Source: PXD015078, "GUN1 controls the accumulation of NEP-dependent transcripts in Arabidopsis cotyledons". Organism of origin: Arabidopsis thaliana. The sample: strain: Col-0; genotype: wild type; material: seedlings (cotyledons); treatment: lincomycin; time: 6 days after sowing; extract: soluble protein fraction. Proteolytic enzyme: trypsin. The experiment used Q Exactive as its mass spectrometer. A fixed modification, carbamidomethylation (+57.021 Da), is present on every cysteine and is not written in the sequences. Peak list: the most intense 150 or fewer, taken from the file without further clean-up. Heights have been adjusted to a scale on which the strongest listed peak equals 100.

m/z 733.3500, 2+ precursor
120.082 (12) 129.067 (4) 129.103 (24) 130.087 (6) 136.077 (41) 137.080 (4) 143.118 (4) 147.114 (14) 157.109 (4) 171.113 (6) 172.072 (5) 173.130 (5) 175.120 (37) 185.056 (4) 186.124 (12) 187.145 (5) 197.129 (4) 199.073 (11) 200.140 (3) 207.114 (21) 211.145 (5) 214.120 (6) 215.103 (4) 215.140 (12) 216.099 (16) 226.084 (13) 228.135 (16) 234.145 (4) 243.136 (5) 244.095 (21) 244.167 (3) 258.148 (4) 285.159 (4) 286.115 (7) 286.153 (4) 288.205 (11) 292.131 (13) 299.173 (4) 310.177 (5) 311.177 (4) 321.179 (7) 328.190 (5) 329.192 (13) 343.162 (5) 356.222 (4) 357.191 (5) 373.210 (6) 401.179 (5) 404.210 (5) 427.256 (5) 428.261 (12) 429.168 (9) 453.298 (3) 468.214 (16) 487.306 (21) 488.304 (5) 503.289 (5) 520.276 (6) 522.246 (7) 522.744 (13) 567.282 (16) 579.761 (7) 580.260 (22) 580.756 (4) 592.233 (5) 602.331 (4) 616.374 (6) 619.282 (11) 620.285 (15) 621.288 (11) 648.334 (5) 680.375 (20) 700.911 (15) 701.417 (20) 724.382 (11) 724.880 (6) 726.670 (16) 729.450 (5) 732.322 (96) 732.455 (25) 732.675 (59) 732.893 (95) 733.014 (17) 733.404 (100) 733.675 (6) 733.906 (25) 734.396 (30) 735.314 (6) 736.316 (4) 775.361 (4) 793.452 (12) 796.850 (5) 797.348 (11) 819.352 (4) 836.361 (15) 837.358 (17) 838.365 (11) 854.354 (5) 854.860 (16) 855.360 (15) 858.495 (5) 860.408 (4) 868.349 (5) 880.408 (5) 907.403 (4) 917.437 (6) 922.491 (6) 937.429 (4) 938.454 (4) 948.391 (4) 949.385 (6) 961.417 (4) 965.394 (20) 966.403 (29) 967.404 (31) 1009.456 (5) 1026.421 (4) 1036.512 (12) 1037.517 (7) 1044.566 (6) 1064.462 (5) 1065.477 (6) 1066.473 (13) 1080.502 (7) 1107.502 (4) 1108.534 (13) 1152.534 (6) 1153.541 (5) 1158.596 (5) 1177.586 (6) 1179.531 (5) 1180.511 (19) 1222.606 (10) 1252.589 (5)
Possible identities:
1. NENGEELLVM(+15.99)SSK, 0.99
Modifications: oxidation on M10
Calculated monoisotopic mass: 1464.6766 Da
Precursor error: +6.0 ppm
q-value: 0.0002
Precursor neutral mass: 1464.685 Da
Order not fixed by the main ion series: N1-E2, N3-E5
Peak labels: 147.114 = y1 +K, 234.145 = y2 +S, 321.179 = y3 +S, 468.214 = y4 +M(+15.99), 567.282 = y5 +V, 680.375 = y6 +L, 793.452 = y7 +L, 922.491 = y8 +E, 1222.606 = y11 +NGE, 244.095 = b2 +NE, 129.103 = y1-18, 130.087 = y1-17, 729.450 = y7-64, 858.495 = y8-64, 1044.566 = y10-64, 226.084 = b2-18, 216.099 = a2